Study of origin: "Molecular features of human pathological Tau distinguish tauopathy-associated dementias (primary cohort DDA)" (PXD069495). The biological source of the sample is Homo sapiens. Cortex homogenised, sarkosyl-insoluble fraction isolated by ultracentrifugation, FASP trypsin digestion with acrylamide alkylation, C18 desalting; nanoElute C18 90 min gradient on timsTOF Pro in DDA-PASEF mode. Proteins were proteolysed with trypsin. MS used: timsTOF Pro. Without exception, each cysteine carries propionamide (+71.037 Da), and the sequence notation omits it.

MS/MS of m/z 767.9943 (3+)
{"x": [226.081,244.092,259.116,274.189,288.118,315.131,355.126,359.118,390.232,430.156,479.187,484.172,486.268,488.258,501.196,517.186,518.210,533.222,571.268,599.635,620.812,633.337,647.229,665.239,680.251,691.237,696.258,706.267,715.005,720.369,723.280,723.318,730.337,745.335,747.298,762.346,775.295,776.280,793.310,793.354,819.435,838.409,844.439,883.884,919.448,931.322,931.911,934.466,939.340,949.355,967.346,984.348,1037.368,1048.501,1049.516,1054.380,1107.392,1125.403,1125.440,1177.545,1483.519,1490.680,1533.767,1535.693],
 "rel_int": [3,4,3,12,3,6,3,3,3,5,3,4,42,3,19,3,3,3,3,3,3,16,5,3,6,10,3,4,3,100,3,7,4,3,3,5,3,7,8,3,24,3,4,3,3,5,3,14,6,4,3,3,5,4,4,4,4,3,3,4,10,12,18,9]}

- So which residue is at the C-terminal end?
  The residue is arginine (R).

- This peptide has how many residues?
  Residue count: 20.

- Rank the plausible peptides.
  DQAGEYECSAENDVSFPDVR
Estimated confidence: 99%

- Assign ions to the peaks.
  - 226.081: b2-H2O
- 244.092: b2
- 274.189: y2
- 288.118: int SAE
- 315.131: b3
- 355.126: b4-NH3
- 359.118: int END
- 430.156: int AEND
- 484.172: b5-NH3
- 486.268: y4
- 501.196: b5
- 633.337: y5
- 647.229: b6-NH3
- 720.369: y6
- 775.295: b7-H2O
- 776.280: b7-NH3
- 793.310: b7
- 819.435: y7
- 934.466: y8
- 967.346: b8
- 1037.368: b9-NH3
- 1048.501: y9
- 1054.380: b9
- 1107.392: b10-H2O
- 1125.403: b10
- 1177.545: y10
- 1483.519: b13

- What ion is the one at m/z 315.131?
  Ion: b3. m/z: 315.131. Corresponds to the first 3 residues (DQA), charge 1+.

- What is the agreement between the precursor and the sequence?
  Error +5.2 ppm vs. calculated m/z 767.9903.